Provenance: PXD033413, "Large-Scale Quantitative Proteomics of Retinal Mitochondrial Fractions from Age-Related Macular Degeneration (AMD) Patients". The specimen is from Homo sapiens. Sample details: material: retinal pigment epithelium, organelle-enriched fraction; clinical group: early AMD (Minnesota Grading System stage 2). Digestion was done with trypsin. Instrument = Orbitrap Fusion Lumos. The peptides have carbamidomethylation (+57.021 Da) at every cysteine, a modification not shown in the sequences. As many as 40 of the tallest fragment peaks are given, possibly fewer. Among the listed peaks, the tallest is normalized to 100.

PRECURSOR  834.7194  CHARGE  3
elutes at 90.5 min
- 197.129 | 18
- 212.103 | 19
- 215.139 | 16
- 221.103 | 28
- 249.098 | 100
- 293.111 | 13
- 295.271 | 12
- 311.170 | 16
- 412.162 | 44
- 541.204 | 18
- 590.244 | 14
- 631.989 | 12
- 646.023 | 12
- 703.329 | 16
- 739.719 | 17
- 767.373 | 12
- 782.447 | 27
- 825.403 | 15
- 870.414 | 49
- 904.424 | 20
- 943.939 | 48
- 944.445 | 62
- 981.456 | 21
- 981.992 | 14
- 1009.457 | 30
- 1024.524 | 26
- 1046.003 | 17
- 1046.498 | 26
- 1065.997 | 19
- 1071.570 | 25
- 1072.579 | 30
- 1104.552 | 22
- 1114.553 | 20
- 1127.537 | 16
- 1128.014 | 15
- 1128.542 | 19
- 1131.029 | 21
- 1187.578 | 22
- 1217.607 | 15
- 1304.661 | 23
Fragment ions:
197.129 y3^2
221.103 a2
249.098 b2
412.162 b3
541.204 b4
767.373 y6
904.424 y7
1046.003 y19^2
1046.498 y19^2 iso1
1104.552 y9
1127.537 y20^2
1304.661 y11
Candidates, best first:
1. [Gln->pyro-Glu]-QHYESGAASFHSLSLHMQDFVK (0.90)
Error: -2.8 ppm | Explained intensity: 35% | Bonds covered: 8 of 21 | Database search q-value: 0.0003 | Source protein: Prenylcysteine oxidase 1-like (PCYOX1L, Q8NBM8) | Residues: 75-96 | Species: Homo sapiens | Observed mass: 2501.136 Da | Order taken from the database: Q1-H2, S5-H11, S12-L13, S14-L15, M17-D19, F20-K22